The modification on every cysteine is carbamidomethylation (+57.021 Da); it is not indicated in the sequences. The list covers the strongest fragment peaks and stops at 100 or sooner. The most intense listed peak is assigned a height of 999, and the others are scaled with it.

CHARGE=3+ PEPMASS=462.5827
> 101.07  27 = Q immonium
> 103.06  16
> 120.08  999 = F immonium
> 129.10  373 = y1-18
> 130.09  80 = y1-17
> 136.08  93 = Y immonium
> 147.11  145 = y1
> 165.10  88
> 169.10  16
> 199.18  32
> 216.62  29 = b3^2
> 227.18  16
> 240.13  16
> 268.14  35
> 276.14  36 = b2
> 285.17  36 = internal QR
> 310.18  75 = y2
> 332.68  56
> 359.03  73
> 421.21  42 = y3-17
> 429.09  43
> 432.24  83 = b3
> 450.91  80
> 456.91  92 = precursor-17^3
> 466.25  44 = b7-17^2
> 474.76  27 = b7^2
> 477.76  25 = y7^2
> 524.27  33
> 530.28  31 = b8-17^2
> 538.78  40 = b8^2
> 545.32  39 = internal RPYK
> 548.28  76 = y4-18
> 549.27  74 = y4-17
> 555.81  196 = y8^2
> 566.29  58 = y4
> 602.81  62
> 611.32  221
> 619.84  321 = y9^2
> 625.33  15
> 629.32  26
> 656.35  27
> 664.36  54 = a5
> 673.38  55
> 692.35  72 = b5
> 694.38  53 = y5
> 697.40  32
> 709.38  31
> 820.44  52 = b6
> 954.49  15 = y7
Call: FQRPYKQQYK
Match probability: 0.99
Competing matches: -
Modifications: none; Calculated monoisotopic mass: 1384.7252 Da; Mass error: +0.8 ppm; Explained intensity: 77%; Bonds covered: 8 of 9; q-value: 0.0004

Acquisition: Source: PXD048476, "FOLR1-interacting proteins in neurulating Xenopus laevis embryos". The origin of the sample is Xenopus laevis. The peptides result from digestion with trypsin. For these measurements the instrument was Q Exactive.